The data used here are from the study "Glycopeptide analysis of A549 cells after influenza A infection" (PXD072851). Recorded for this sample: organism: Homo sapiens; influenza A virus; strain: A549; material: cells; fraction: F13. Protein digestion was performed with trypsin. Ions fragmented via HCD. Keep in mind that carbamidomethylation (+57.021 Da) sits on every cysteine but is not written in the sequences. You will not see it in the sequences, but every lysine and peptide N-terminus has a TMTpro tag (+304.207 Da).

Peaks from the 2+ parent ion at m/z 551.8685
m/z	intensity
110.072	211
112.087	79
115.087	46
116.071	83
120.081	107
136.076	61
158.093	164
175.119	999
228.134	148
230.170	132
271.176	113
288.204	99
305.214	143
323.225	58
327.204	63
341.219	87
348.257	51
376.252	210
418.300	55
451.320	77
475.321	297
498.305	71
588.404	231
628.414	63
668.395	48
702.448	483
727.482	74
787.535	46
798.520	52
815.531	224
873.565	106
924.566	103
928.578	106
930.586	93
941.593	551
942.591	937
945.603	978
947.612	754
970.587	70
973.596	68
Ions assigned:
ion	m/z
imm. R-NH3	112.087
y1-NH3	158.093
y1	175.119
y2-NH3	271.176
y2	288.204
whole tag	305.214
int. VLN	327.204
int. LNL	341.219
a1	348.257
b1	376.252
b2	475.321
y4-NH3	498.305
b3	588.404
y5	628.414
b4	702.448
y6	727.482
a5	787.535
b5	815.531
Peptide: AVLNLLR, 99%
Molecular formula: C44[13C]7H92N12[15N]2O12; Monoisotopic mass: 1101.7195 Da; Mass error: +2.7 ppm; Explained intensity: 42%; Backbone bonds with an ion: 6 of 6; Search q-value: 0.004; Protein match: Ubiquitin carboxyl-terminal hydrolase 9X (USP9X, Q93008); Protein positions: 2159-2165; Organism: Homo sapiens; Order taken from the database: none